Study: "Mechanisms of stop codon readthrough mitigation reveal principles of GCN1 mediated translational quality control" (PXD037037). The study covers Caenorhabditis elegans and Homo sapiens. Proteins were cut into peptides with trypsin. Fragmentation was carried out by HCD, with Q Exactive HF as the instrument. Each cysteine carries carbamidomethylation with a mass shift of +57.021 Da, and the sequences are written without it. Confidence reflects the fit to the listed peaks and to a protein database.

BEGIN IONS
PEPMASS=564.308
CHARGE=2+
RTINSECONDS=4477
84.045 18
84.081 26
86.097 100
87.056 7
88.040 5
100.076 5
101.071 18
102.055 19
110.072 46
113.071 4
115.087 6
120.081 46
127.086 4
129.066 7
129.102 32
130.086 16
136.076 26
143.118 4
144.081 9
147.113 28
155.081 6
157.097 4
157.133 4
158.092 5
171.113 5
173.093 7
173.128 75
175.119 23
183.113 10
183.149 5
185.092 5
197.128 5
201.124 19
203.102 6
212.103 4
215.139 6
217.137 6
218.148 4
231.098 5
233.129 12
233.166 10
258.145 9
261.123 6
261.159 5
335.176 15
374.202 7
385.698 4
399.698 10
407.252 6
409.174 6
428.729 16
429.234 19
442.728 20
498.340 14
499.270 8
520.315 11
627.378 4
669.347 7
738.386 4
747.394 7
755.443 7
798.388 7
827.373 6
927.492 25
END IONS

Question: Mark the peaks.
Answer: 84.05: immonium E-18 | 86.10: immonium L/I | 88.04: immonium D | 101.07: immonium Q | 102.06: immonium E | 158.09: y1-17 | 173.13: a2 | 175.12: y1 | 183.11: b2-18 | 201.12: b2 | 258.15: b3 | 498.34: y4 | 627.38: y5 | 755.44: y6 | 927.49: y8

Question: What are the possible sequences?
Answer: {"SIGDQEPLIR": "almost certain, 99%"}

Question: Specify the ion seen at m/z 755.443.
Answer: Identity of m/z 755.443: y6 - the last 6 residues (QEPLIR), charge 1+.